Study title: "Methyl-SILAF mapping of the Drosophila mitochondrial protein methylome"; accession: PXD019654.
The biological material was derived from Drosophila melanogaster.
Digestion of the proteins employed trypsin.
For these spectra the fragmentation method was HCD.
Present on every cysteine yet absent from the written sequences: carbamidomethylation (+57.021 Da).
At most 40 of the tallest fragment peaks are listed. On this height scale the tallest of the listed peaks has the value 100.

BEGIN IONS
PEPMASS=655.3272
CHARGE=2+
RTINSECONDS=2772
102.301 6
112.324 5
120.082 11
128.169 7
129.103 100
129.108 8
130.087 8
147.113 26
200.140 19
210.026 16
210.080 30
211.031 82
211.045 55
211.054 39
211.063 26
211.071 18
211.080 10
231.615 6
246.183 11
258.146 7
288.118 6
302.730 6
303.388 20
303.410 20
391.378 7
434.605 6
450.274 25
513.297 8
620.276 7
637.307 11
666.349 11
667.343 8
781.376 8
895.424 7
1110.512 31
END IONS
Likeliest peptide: AKTNNDTDGFVK
Reliability: 0.99
Matched intensity: 38%
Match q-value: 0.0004
From protein: Dihydrolipoyl dehydrogenase (Dld, Q9VVL7)
Order not fixed by the main ion series: A1-K2, T3-N4, T7-D8, G9-F10
Fragment annotation: y(1) 147.113, y(2) 246.183, y(4) 450.274, y(6) 666.349, y(7) 781.376, y(8) 895.424, y(10) 1110.512, b(2) 200.140, y(1)-H2O 129.103, y(1)-NH3 130.087, imm(F) 120.082